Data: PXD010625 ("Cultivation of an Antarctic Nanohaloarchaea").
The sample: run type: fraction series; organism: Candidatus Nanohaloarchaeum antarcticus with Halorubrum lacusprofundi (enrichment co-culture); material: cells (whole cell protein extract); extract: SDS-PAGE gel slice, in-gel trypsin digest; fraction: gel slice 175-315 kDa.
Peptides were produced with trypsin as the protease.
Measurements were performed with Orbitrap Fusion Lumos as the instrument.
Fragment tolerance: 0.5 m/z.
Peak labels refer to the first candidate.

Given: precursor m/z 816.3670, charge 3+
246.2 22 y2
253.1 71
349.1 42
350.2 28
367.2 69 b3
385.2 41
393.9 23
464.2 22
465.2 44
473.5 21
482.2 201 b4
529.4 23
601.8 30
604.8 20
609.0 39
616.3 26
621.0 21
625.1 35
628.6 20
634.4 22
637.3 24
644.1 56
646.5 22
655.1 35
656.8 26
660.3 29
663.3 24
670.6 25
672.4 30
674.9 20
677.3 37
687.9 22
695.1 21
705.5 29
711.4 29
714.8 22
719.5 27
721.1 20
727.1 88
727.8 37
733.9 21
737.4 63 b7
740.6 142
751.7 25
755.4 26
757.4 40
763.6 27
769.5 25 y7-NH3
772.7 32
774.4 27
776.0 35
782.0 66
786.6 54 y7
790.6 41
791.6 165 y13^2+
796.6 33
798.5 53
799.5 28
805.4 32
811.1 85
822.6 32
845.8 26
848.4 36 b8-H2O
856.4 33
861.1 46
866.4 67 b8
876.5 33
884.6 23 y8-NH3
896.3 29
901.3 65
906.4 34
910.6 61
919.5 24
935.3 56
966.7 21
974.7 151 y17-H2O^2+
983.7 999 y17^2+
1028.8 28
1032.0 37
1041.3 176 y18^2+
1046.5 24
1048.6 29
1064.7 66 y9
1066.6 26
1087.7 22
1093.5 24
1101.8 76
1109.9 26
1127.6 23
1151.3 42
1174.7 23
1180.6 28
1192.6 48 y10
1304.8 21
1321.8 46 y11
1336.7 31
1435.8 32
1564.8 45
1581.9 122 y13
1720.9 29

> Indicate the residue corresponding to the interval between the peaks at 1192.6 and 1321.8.
The peaks are 129.2 apart, matching glutamate (E) with residue mass 129.0.

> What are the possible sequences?
NDHDPGTEPYEQYDRQQGAVK
ID confidence: 99%

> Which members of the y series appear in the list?
y2, y7, y9, y10, y11, y13, y17 and y18.

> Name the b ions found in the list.
b3, b4, b7 and b8.